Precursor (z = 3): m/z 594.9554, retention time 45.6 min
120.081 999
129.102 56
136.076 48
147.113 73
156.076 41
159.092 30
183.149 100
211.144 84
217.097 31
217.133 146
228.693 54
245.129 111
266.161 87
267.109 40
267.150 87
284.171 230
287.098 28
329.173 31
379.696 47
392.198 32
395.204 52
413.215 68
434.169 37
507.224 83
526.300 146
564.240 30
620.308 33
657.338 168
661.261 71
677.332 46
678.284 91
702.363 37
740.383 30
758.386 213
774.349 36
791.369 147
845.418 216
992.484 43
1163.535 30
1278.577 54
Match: LPFFDGNFSTMLEHK
ID confidence: 0.99
PTMs: none
Elemental formula: C83H119N19O23S
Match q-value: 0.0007
Neutral mass: 1781.844 Da
Residues whose order the peaks leave open: L1-P2
Fragment annotation: 147.113 (y1); 284.171 (y2); 413.215 (y3); 526.300 (y4); 657.338 (y5); 329.173 (y5^2); 758.386 (y6); 379.696 (y6^2); 845.418 (y7); 992.484 (y8); 1278.577 (y11); 211.144 (b2); 620.308 (b5); 677.332 (b6); 791.369 (b7); 129.102 (y1-18); 266.161 (y2-18); 395.204 (y3-18); 774.349 (b7-17); 183.149 (a2); 217.133 (PF-28 internal); 245.129 (PF internal); 267.109 (EH internal); 287.098 (DGN internal); 392.198 (PFF internal); 434.169 (FDGN internal); 507.224 (PFFD internal); 678.284 (PFFDGN internal); 120.081 (immonium F)

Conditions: The peptides result from digestion with trypsin. The measurements used Q Exactive HF as the mass spectrometer and HCD for fragmentation.